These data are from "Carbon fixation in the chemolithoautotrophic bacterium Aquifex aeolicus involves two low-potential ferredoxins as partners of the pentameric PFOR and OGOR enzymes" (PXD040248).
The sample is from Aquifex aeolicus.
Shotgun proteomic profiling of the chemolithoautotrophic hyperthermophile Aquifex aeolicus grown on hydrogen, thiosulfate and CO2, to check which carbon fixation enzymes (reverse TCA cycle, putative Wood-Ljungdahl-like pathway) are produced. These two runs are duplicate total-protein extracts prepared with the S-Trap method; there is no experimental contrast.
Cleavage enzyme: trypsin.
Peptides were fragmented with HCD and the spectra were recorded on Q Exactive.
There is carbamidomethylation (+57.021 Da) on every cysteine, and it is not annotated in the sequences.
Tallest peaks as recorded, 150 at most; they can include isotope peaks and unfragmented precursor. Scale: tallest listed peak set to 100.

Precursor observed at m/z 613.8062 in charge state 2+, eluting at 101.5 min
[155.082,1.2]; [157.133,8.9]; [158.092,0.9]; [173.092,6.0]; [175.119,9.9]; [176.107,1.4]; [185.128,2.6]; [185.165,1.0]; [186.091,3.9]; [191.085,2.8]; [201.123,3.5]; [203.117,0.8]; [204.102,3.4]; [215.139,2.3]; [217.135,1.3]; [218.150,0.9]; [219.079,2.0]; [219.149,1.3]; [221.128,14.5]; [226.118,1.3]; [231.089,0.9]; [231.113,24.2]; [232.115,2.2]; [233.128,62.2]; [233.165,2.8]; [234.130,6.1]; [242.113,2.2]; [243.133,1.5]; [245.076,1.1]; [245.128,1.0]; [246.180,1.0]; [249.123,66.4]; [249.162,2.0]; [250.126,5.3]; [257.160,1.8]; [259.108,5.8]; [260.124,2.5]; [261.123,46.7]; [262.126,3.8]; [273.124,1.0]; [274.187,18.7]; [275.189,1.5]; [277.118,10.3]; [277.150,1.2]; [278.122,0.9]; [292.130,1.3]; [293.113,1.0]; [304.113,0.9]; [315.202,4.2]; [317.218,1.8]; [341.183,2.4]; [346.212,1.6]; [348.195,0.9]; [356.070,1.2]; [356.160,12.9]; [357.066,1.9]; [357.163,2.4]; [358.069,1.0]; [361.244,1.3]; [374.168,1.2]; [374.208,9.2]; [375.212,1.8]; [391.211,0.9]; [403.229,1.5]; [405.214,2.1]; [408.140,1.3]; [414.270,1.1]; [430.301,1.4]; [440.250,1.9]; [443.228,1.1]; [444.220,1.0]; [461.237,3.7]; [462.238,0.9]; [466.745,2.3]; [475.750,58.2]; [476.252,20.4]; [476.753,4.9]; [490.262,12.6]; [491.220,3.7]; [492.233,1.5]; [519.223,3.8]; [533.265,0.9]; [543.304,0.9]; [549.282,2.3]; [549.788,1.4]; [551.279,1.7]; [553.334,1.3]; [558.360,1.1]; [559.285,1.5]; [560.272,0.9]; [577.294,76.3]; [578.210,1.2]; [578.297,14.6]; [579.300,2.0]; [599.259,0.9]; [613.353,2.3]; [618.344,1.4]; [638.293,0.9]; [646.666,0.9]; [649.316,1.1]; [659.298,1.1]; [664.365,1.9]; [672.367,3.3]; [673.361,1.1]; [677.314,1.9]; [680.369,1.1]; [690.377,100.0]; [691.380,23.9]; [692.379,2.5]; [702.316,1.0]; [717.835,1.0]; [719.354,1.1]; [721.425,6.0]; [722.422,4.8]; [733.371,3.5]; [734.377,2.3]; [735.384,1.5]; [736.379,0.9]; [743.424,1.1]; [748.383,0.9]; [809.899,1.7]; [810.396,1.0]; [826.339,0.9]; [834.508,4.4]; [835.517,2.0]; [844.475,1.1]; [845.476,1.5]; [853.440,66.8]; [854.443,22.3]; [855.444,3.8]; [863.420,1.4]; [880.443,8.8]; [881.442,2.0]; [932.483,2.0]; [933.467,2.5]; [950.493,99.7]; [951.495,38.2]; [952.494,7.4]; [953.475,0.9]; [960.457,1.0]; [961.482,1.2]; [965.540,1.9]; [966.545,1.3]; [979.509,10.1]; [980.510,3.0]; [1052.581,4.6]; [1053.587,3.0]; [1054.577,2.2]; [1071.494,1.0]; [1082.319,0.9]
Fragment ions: 175.119 = y1; 274.187 = y2; 403.229 = y3; 490.262 = y4; 577.294 = y5; 690.377 = y6; 853.440 = y7; 950.493 = y8; 475.750 = y8^2+; 549.282 = y9^2+; 277.118 = b2; 374.168 = b3; 158.092 = y1-17; 257.160 = y2-17; 559.285 = y5-18; 560.272 = y5-17; 672.367 = y6-18; 932.483 = y8-18; 933.467 = y8-17; 466.745 = y8-18^2+; 259.108 = b2-18; 356.160 = b3-18; 519.223 = b4-18; 249.123 = a2; 201.123 = int LS; 217.135 = int FP-28; 233.128 = int PY-28; 245.128 = int FP; 261.123 = int PY; 304.113 = int SSE; 374.208 = int PYL; 461.237 = int PYLS; 677.314 = int PYLSSE; 234.130 = int PY-28 isotope; 250.126 = a2 isotope; 262.126 = int PY isotope; 275.189 = y2 isotope; 278.122 = b2 isotope; 357.163 = b3-18 isotope; 375.212 = int PYL isotope; 462.238 = int PYLS isotope; 476.252 = y8^2+ isotope; 476.753 = y8^2+ 2nd isotope; 549.788 = y9^2+ isotope; 578.297 = y5 isotope; 579.300 = y5 2nd isotope; 691.380 = y6 isotope; 692.379 = y6 2nd isotope; 854.443 = y7 isotope; 855.444 = y7 2nd isotope; 951.495 = y8 isotope; 952.494 = y8 2nd isotope
Call: EFPYLSSEVR - very high
Theoretical neutral mass: 1225.5979 Da; Matched intensity: 79%; Bonds covered: 9 of 9; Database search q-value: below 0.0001; Measured neutral mass: 1225.598 Da; Residues whose order the peaks leave open: none
Probably co-isolated: TASMIYQLAVK (2+), giving 173.092 = b2; 246.180 = y2; 260.124 = b3; 317.218 = y3; 430.301 = y4; 558.360 = y5; 721.425 = y6; 834.508 = y7; 1052.581 = y9